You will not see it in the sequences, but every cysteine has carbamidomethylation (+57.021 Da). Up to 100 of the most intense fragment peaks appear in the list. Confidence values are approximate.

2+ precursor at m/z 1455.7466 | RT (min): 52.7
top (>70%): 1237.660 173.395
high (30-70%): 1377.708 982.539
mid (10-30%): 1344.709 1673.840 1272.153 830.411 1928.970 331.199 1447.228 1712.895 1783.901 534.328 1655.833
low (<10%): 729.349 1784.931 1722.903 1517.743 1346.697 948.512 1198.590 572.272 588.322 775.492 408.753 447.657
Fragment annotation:
ion	m/z
y3 +PSK	331.20
y5 +AW	588.32
y9	982.54
y12 +PGT	1237.66
y17	1712.90
y25^2	1272.15
y27^2 +PN	1377.71
b7	729.35
b8 +T	830.41
b17	1673.84
b20 +PGT	1928.97
b17-H2O	1655.83
prec-NH3^2	1447.23
Ranking:
1. GVPNPTYTPSLASSSTIPGTPPTVAWPSK: very likely
Modifications: none
Chemical formula: C132H204N32O42
Calculated mass: 2909.4811 Da
Intensity explained: 65%
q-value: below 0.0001
Protein's organism: Ferrimicrobium acidiphilum
Observed mass: 2909.479 Da
Residues the ladder does not order: G1-V2, P3-N4, P5-Y7, P9-A12, S13-I17, P18-T20, P21-V24, A25-W26, P27-K29

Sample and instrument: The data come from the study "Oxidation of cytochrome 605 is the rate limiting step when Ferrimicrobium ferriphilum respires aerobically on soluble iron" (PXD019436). The sample was prepared from Ferrimicrobium acidiphilum DSM 19497. Sample conditions: run type: fraction series; strain: DSM 19497; material: cells; fraction: basic reverse phase fraction 01. Proteolysis: trypsin. Instrument used: Orbitrap Fusion. Fragmentation used: HCD.